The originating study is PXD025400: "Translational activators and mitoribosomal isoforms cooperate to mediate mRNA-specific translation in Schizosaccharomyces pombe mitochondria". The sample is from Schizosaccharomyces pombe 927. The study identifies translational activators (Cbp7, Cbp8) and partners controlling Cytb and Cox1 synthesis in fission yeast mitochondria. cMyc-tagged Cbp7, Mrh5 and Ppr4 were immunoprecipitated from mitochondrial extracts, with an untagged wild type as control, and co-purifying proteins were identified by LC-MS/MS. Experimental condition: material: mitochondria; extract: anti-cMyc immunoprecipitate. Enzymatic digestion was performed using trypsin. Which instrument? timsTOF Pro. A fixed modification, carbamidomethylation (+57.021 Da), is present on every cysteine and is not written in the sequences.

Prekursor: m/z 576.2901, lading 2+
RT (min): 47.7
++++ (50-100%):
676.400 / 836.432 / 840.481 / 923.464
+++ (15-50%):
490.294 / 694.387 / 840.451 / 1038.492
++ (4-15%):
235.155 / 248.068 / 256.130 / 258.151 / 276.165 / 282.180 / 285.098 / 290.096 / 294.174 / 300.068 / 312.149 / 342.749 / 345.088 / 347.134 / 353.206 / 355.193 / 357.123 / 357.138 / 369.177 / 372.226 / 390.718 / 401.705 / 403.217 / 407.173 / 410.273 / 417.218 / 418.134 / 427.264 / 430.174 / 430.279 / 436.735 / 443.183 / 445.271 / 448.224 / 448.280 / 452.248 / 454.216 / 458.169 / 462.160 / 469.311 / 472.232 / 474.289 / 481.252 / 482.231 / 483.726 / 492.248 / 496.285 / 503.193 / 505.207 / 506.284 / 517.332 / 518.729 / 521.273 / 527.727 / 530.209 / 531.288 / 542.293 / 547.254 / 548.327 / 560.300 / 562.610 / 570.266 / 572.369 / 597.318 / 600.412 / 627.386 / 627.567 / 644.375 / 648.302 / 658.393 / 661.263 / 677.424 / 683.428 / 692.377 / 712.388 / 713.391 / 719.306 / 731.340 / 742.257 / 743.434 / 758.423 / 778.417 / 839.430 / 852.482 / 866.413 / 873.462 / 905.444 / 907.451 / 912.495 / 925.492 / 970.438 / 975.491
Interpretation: LDSCVSTLTR 0.99
Formula: C46H82N14O18S | Calculated mass: 1150.5652 Da | Precursor error: +0.4 ppm | Explained intensity: 33% | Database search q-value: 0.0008 | Protein: Dynamin-like GTPase msp1, mitochondrial (msp1, P87320) | Location: 630-639
Marked peaks: 276.165 y2 +TR, 490.294 y4 +TL, 676.400 y6 +VS, 836.432 y7 +C, 923.464 y8 +S, 1038.492 y9 +D, 372.226 y3-NH3, 560.300 y5-NH3, 658.393 y6-H2O, 905.444 y8-H2O, 458.169 b4-H2O, 403.217 int. STLT